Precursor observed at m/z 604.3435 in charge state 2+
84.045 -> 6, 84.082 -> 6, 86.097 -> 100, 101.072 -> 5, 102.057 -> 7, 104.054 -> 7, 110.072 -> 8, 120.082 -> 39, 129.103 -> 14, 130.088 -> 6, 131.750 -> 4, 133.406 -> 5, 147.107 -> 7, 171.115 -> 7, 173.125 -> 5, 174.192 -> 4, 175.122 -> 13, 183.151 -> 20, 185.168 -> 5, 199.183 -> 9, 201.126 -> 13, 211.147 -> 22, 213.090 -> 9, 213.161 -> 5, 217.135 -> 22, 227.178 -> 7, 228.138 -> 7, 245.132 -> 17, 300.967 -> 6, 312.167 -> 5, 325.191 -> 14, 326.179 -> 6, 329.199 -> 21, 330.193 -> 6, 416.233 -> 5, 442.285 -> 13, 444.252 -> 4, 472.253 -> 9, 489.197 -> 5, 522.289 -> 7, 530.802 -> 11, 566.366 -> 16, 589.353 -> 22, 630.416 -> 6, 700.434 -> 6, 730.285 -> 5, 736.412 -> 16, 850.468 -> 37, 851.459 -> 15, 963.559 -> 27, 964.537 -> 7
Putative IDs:
  FPLNFFLPGR [0.99]
Molecular formula: C61H86N14O12
Mass error: +14.5 ppm
Intensity explained: 65%
Bond coverage: 8 of 9
Protein match: Metaxin-1 (MTX1, Q13505)
Position in protein: 282-291
Organism: Homo sapiens
Neutral mass: 1206.672 Da
Cleavage: one end was not made by the enzyme
Residues whose order the peaks leave open: P8-G9
Fragment assignments:
84.045 -> 6 = ?, 84.082 -> 6 = ?, 86.097 -> 100 = Imm-L/I, 101.072 -> 5 = ?, 102.057 -> 7 = ?, 104.054 -> 7 = ?, 110.072 -> 8 = ?, 120.082 -> 39 = Imm-F, 129.103 -> 14 = ?, 130.088 -> 6 = ?, 131.750 -> 4 = ?, 133.406 -> 5 = ?, 147.107 -> 7 = ?, 171.115 -> 7 = ?, 173.125 -> 5 = ?, 174.192 -> 4 = ?, 175.122 -> 13 = y1, 183.151 -> 20 = internal PL-CO, 185.168 -> 5 = ?, 199.183 -> 9 = ?, 201.126 -> 13 = ?, 211.147 -> 22 = internal PL, 213.090 -> 9 = ?, 213.161 -> 5 = ?, 217.135 -> 22 = a2, 227.178 -> 7 = ?, 228.138 -> 7 = internal LN, 245.132 -> 17 = b2, 300.967 -> 6 = ?, 312.167 -> 5 = y3-NH3, 325.191 -> 14 = internal PLN, 326.179 -> 6 = ?, 329.199 -> 21 = y3, 330.193 -> 6 = ?, 416.233 -> 5 = ?, 442.285 -> 13 = y4, 444.252 -> 4 = ?, 472.253 -> 9 = b4, 489.197 -> 5 = ?, 522.289 -> 7 = y9-NH3^2, 530.802 -> 11 = y9^2, 566.366 -> 16 = ?, 589.353 -> 22 = y5, 630.416 -> 6 = ?, 700.434 -> 6 = ?, 730.285 -> 5 = ?, 736.412 -> 16 = y6, 850.468 -> 37 = y7, 851.459 -> 15 = ?, 963.559 -> 27 = y8, 964.537 -> 7 = ?

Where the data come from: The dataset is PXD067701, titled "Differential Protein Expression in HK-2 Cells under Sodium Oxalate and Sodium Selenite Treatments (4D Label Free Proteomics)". Sample species: Homo sapiens. Digestion enzyme: trypsin. Acquired on Q Exactive with HCD.